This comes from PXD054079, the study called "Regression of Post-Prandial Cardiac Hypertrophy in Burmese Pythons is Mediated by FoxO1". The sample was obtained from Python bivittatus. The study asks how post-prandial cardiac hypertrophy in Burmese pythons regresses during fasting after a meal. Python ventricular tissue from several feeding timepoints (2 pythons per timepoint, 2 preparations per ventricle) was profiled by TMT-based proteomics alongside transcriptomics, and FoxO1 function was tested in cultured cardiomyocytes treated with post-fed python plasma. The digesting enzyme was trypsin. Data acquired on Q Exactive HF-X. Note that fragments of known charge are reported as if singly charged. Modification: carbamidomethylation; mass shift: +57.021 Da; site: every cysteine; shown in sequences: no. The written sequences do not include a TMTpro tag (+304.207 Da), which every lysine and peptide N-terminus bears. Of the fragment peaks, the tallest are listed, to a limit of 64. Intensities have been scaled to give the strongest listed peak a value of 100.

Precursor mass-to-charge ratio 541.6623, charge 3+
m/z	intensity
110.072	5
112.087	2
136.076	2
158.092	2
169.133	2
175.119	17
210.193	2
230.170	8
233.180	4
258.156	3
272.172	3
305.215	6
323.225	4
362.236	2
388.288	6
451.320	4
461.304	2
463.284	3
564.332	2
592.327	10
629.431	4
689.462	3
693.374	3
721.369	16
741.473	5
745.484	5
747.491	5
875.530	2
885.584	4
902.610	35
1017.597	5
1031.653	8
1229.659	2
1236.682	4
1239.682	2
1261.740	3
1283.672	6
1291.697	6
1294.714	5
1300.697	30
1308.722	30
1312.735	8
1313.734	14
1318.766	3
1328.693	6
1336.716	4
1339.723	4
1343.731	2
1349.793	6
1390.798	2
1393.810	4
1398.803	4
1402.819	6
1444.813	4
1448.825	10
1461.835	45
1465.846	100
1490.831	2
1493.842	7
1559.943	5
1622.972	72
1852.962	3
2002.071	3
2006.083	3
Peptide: GTEEPVKVR
ID confidence: 99%
Other contenders: -
PTMs: only the fixed ones
Elemental formula: C59[13C]14H125N15[15N]4O21
Bonds covered: 6 of 8
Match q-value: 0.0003
Neutral mass: 1621.965 Da
Peak labels: 112.09 [imm(R-NH3)] | 158.09 [y1-NH3] | 175.12 [y1] | 305.22 [whole tag] | 362.24 [b1] | 463.28 [b2] | 564.33 [a3] | 592.33 [b3] | 689.46 [y3-NH3] | 693.37 [a4] | 721.37 [b4] | 885.58 [y5-NH3] | 902.61 [y5] | 1031.65 [y6] | 1261.74 [y8] | 1349.79 [b7] | 1622.97 [p]